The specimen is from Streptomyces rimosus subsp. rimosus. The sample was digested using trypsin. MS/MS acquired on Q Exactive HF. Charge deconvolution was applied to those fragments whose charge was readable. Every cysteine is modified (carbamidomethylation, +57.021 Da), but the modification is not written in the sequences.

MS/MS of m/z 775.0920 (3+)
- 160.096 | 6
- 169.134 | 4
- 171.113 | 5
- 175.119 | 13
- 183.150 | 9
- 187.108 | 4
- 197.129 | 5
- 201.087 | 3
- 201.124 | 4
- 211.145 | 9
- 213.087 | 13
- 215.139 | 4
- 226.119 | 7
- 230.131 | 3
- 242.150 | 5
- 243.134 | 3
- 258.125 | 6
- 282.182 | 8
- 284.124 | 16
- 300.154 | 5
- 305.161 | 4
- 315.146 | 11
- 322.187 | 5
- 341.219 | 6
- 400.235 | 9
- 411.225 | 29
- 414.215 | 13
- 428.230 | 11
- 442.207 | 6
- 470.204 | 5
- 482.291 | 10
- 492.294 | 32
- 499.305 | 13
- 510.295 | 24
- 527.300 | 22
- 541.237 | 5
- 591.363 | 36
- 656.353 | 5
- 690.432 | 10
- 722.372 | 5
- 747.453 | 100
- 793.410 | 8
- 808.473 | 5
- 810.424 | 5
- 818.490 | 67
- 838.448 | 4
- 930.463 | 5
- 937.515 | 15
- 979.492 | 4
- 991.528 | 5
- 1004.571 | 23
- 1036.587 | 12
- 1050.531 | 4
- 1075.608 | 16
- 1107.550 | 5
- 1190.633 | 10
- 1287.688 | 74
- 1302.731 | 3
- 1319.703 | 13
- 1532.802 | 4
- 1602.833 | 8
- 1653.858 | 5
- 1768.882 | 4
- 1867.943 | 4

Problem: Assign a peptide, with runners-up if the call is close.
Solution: LGAWVPLAEVPDAWAGVVGIFR
Estimated confidence: 99%
Other contenders: n/a

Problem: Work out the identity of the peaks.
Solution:
175.119 → y1
322.187 → y2
492.294 → y4
591.363 → y5
690.432 → y6
747.453 → y7
818.490 → y8
1004.571 → y9
1075.608 → y10
1190.633 → y11
1287.688 → y12
171.113 → b2
242.150 → b3
428.230 → b4
527.300 → b5
808.473 → b8
937.515 → b9
1036.587 → b10
1319.703 → b13
305.161 → y2-NH3
400.235 → a4
499.305 → a5
169.134 → int(VP-CO)
183.150 → int(PL-CO)
197.129 → int(VP)
201.087 → int(AE)
211.145 → int(PL)
213.087 → int(PD)
230.131 → int(AW-CO)
258.125 → int(AW)
282.182 → int(PLA)
284.124 → int(PDA)
300.154 → int(AEV)
315.146 → int(GAW)
411.225 → int(PLAE)
414.215 → int(GAWV)
470.204 → int(PDAW)
510.295 → int(PLAEV)

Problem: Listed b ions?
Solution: b2, b3, b4, b5, b8, b9, b10 and b13.

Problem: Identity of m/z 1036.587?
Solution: The ion observed at m/z 1036.587 is b10. It represents the first 10 residues (LGAWVPLAEV), charge 1+.